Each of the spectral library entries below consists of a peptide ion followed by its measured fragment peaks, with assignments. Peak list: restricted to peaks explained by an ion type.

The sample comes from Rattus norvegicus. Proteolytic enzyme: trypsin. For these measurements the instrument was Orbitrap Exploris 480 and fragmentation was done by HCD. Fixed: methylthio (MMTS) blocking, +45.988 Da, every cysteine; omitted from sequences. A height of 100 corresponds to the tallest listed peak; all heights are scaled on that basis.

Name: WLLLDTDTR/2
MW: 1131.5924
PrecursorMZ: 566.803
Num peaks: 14
159.092 33 W immonium
175.119 7 y1
199.180 7 internal LL-CO
227.176 4 internal LL
272.176 70 a2
276.167 38 y2
300.170 43 b2
413.256 6 b3
492.241 14 y4
558.285 5 prec-NH3++
607.268 23 y5
720.353 47 y6
833.436 100 y7
946.523 25 y8
Chance of being right: 0.99